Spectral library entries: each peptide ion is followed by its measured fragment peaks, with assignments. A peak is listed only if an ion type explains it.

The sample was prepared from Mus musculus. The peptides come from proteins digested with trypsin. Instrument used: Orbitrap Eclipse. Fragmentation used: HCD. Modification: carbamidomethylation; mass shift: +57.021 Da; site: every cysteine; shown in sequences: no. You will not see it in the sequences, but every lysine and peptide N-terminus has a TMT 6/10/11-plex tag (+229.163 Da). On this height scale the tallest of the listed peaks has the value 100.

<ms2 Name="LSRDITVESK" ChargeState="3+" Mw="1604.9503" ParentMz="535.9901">
<mass>230.17 315.26 343.25 351.21 376.28 430.29 463.31 572.33 574.34 592.35 684.39 691.42 792.47 797.47 898.52</mass>
<I>100 10 16 16 36 5 19 6 5 20 29 10 8 6 5</I>
<assignment>"whole tag" "a1" "b1" "b4^2" "y1" "b2" "y2" "b8^2" "y3-H2O" "y3" "b4-NH3" "y4" "y5" "b5-NH3" "b6-NH3"</assignment>
</ms2>
Confidence: 99%

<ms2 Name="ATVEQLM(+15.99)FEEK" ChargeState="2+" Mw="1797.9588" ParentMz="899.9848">
<mass>120.08 230.17 273.21 301.21 374.26 376.28 402.25 473.33 501.32 505.32 602.37 630.37 730.43 758.42 864.46 871.51</mass>
<I>4 100 7 10 3 14 7 2 4 5 2 5 2 5 2 2</I>
<assignment>"Imm-F" "whole tag" "a1" "b1" "a2" "y1" "b2" "a3" "b3" "y2" "a4" "b4" "a5" "b5" "y5-CH4SO" "b6"</assignment>
</ms2>
Confidence: 99%

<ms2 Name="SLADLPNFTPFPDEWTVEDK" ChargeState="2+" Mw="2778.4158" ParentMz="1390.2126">
<mass>120.08 201.12 212.10 213.09 230.17 245.08 289.21 300.15 317.20 342.13 359.17 376.28 402.29 430.29 457.21 460.22 473.33 491.30 501.32 528.21 598.34 616.35 620.34 701.44 719.41 729.43 820.46 940.53 1006.54 1135.58 1347.66</mass>
<I>6 3 9 5 51 2 7 3 21 12 2 29 8 16 2 3 4 9 17 2 2 100 6 2 5 13 4 4 2 2 3</I>
<assignment>"Imm-F" "internal-TV" "internal-PN" "internal-PD" "whole tag" "internal-DE" "a1" "internal-LAD" "b1" "internal-PDE" "internal-PNF" "y1" "a2" "b2" "internal-PFPD" "internal-PNFT" "a3" "y2" "b3" "internal-PDEW" "b4-H2O" "b4" "y3" "a5" "y4" "b5" "y5" "b7" "y6" "y7" "y9"</assignment>
</ms2>
Confidence: 99%

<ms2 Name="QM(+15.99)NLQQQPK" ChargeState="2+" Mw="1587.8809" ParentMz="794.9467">
<mass>230.17 330.23 358.23 376.28 441.27 473.33 555.31 583.38 584.36 601.39 619.31 668.39 704.40 712.42 729.44 732.39 762.95 840.48 857.50 860.45 924.51 970.59 1052.56 1084.63</mass>
<I>100 30 37 18 12 97 29 6 14 6 6 19 3 7 7 3 12 5 4 5 19 4 13 3</I>
<assignment>"whole tag" "a1" "b1" "y1" "b2-CH4SO" "y2" "b3-CH4SO" "y3-H2O" "y3-NH3" "y3" "b3" "b4-CH4SO" "a4" "y4-NH3" "y4" "b4" "precursor-CH4SO^2" "y5-NH3" "y5" "b5" "b6-CH4SO" "y6" "b7-CH4SO" "y7"</assignment>
</ms2>
Confidence: 99%

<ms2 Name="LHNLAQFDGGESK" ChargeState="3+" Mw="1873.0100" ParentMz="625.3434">
<mass>110.07 120.08 230.17 240.66 297.68 315.26 343.25 354.22 376.28 389.74 463.31 480.31 594.35 679.44 706.39 707.44 778.48 821.42</mass>
<I>31 14 100 4 32 8 14 7 36 3 13 15 12 3 11 4 6 6</I>
<assignment>"Imm-H" "Imm-F" "whole tag" "b2^2" "b3^2" "a1" "b1" "b4^2" "y1" "b5^2" "y2" "b2" "b3" "a4" "y5" "b4" "b5" "y6"</assignment>
</ms2>
Confidence: 99%